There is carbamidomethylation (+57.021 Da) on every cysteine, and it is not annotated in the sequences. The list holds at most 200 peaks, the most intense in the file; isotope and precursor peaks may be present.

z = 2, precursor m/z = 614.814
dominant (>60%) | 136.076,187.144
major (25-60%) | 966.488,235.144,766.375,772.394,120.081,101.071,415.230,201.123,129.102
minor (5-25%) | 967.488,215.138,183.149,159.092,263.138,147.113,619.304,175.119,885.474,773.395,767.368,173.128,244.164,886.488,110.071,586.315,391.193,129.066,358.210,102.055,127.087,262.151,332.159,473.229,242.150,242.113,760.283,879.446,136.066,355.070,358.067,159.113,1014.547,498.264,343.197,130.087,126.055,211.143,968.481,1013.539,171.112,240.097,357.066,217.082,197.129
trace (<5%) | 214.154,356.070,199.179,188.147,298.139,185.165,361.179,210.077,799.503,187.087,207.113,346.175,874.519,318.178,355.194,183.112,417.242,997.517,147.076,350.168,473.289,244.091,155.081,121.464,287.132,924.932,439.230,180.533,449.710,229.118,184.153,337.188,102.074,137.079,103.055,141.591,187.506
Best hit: VYSLFLDESR [confident]
PTMs: none
Calculated monoisotopic mass: 1227.6136 Da
Matched intensity: 35%
Protein: RuvB-like 2 (Ruvbl2, Q9WTM5)
Neutral mass: 1227.613 Da
Fragment ions: 102.055 = imm E; 120.081 = imm F; 136.076 = imm Y; 137.079 = imm Y isotope; 175.119 = y1; 235.144 = a2; 262.151 = y2; 263.138 = b2; 332.159 = b3-H2O; 350.168 = b3; 391.193 = y3; 619.304 = y5; 766.375 = y6; 966.488 = y8; 967.488 = y8 isotope

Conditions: Sampled organism(s): Mus musculus. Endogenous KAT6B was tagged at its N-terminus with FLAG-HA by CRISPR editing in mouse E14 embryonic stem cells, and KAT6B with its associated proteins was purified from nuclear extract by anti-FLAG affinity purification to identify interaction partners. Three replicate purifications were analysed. The sample: strain: E14 embryonic stem cells; material: nuclear extract; genotype: endogenous N-terminal FLAG-HA-tagged Kat6b; treatment: FLAG affinity purification, bait KAT6B; extract: anti-FLAG pull-down eluate, in-gel trypsin digest. Peptides were generated by digestion with trypsin. MS instrument: Orbitrap Fusion Lumos | fragmentation: HCD.